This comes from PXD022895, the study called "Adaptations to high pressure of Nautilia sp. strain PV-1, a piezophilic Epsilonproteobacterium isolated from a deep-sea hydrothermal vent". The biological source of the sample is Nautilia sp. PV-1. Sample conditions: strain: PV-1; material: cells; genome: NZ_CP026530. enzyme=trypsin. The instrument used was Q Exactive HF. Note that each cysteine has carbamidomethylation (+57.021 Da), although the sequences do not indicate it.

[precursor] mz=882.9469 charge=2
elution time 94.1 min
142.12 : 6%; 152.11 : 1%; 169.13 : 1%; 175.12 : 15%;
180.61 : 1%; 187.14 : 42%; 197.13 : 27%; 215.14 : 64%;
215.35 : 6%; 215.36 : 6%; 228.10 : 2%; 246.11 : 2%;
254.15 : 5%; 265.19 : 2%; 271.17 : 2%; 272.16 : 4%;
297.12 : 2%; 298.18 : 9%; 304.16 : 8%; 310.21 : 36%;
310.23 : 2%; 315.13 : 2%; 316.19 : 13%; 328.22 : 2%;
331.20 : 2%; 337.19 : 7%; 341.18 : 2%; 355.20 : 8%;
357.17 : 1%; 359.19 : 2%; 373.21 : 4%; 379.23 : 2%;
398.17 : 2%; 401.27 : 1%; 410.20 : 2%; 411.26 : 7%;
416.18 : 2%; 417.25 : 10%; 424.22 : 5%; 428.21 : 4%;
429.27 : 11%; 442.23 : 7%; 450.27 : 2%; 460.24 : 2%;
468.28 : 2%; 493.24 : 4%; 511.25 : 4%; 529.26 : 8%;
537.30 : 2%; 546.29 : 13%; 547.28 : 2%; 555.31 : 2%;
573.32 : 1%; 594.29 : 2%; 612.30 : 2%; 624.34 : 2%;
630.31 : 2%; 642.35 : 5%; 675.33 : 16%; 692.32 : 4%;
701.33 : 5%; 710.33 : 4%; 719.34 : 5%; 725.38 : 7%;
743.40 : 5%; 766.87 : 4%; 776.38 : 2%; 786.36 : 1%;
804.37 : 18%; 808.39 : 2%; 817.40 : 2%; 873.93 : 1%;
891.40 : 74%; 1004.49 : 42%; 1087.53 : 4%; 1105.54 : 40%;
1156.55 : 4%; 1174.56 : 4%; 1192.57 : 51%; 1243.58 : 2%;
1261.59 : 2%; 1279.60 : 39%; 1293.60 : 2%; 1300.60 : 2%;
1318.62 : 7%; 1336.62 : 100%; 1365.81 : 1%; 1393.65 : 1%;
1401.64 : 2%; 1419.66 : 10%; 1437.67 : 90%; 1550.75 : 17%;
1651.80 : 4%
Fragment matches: y(12) (1336.62) | y(13) (1437.67) | y(7) (891.40) | b(2) (215.14) | y(10) (1192.57) | a(2) (187.14) | y(8) (1004.49) | y(9) (1105.54) | y(11) (1279.60) | b(3)-18 (310.21) | b(2)-18 (197.13) | y(6) (804.37) | y(14) (1550.75) | y(5) (675.33) | y(1) (175.12) | TIT internal (316.19) | y(4) (546.29) | b(4) (429.27) | y(13)-18 (1419.66) | y(3) (417.25) | TIT-18 internal (298.18) | y(4)-17 (529.26) | y(2) (304.16) | y(12)-18 (1318.62) | b(4)-18 (411.26) | y(13)^2 (719.34) | b(8)-18 (743.40) | b(7)-18 (642.35) | ITG-18 internal (254.15) | y(10)-18 (1174.56) | y(13)-18^2 (710.33) | TITG internal (373.21) | y(9)-18 (1087.53) | y(14)-18^2 (766.87) | y(15) (1651.80) | ITG internal (272.16) | y(11)-18 (1261.59) | y(15)-18^2 (817.40) | b(3) (328.22) | ITGS internal (359.19) | TGS internal (246.11) | TGS-18 internal (228.10) | b(6)-18 (555.31) | b(5)-18 (468.28) | a(4) (401.27) | y(6)-18 (786.36) | p-18^2 (873.93) | b(6) (573.32)
First choice: ITITGSSTLSEEEIER 0.99
Mods: none
Calculated monoisotopic mass: 1763.8789 Da
Precursor error: +0.2 ppm
Backbone bonds with an ion: 15 of 15
Precursor neutral mass: 1763.879 Da